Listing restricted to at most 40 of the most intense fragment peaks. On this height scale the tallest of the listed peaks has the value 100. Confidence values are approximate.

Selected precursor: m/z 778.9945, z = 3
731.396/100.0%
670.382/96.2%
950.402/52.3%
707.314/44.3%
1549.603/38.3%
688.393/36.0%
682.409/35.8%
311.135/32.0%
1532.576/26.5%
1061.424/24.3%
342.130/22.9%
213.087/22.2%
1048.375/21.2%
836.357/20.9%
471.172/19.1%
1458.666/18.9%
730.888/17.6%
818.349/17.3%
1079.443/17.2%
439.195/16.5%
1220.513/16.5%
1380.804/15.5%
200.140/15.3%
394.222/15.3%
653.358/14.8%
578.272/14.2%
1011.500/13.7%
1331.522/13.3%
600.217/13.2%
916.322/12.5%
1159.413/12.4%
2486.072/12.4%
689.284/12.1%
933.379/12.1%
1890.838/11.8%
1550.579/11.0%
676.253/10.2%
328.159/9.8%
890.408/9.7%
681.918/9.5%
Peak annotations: {"394.222": "y3 +NEK(+4.03)", "676.253": "y5 +S(+79.97)D", "1048.375": "y8 +NEE", "688.393": "b6", "578.272": "y5-H3PO4", "707.314": "y6-H3PO4", "836.357": "y7-H3PO4", "916.322": "y7-H2O", "950.402": "y8-H3PO4", "1079.443": "y9-H3PO4", "1159.413": "y9-H2O", "1549.603": "y13-H3PO4", "311.135": "b3-H2O", "439.195": "b4-H2O", "670.382": "b6-H2O", "1011.500": "b9-H2O", "213.087": "int(PD)", "328.159": "int(AQQ)", "342.130": "int(PDE)", "471.172": "int(PDEE)", "600.217": "int(PDEEE)"}
What it could be:
#1 EAQQK(+4.03)VPDEEENEES(+79.97)DNEK(+4.03) | 0.90
Formula: C89H132[2H]8N25O46P
Precursor error: -0.3 ppm
Cleavages seen: 4 of 18
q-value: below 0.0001
Protein match: DNA topoisomerase 2-alpha (TOP2A, P11388)
Residues: 1092-1110
Residues the ladder does not order: E1-V6, P7-E11, N12-E14, S15-D16, N17-K19

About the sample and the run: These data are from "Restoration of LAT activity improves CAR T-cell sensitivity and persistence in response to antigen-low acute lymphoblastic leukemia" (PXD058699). The sample was taken from Homo sapiens. Digestion was done with trypsin. Acquired on Q Exactive HF-X. Multiply charged fragments may be listed at their singly charged m/z, since the data were charge-deconvoluted.